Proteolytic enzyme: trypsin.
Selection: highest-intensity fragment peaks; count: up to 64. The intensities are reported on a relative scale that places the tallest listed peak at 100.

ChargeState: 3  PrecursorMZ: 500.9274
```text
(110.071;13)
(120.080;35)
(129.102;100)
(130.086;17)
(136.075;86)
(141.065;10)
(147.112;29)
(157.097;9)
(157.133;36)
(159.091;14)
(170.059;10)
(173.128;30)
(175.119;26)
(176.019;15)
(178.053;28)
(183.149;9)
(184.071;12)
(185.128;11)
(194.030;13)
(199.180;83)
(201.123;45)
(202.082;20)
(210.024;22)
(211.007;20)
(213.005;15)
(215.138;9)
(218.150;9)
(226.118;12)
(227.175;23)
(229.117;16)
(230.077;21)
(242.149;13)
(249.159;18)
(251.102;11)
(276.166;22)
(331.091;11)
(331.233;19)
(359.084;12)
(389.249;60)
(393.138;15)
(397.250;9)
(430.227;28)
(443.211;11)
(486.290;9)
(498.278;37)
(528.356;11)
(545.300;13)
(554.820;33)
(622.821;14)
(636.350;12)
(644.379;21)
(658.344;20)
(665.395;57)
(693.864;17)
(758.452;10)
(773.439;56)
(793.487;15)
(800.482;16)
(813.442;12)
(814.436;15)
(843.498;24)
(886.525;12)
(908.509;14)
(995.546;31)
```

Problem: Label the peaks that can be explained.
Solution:
| m/z | ion |
|---|---|
| 136.075 | imm Y |
| 389.249 | y(3) |
| 665.395 | y(5) |
| 498.278 | y(8) 2+ |
| 554.820 | y(9) 2+ |
| 995.546 | y(8) |
| 175.119 | y(1) |
| 276.166 | y(2) |
| 230.077 | b(2) |
| 202.082 | a(2) |
| 693.864 | y(11) 2+ |
| 793.487 | y(6) |
| 393.138 | b(3) |
| 908.509 | y(7) |
| 636.350 | y(10) 2+ |
| 397.250 | y(6) 2+ |

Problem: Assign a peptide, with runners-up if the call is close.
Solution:
#1 NDYLSDKYIITR (0.99)

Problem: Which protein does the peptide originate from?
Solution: Pentatricopeptide repeat-containing protein At3g60980, mitochondrial (At3g60980, Q9LEX5), residues 336 to 347; the same sequence is also encoded elsewhere (other genes: 3).